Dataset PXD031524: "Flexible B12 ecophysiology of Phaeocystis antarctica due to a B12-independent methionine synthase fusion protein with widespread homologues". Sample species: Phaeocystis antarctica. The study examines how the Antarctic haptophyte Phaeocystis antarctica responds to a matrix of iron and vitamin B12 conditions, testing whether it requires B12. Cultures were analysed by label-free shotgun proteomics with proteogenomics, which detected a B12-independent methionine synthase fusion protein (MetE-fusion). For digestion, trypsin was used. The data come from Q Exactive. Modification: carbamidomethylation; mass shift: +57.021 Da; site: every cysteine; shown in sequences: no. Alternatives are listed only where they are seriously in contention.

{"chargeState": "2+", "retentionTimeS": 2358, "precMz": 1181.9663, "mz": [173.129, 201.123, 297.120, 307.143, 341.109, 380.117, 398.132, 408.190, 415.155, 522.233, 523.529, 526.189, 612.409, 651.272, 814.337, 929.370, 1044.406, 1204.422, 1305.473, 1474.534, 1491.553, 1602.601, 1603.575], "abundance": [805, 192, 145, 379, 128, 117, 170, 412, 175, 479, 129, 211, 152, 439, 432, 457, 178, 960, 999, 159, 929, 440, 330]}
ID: TVEGDGGQQWTCDDYENTCK (prob. 99%)
Modifications: only the fixed ones; Chemical formula: C95H139N27O40S2; Bonds covered: 11 of 19; Protein: Plasma membrane ATPase (PANT1444_LOCUS19068, A0A7S0I0Q1); Residues: 442-461; Precursor neutral mass: 2361.918 Da
Labelled peaks: y(10) 1305.473; y(9) 1204.422; y(11) 1491.553; a(2) 173.129; y(4) 522.233; y(7) 929.370; y(12)-NH3 1602.601; y(5) 651.272; y(6) 814.337; y(3) 408.190; y(2) 307.143; b(2) 201.123; y(8) 1044.406; y(11)-NH3 1474.534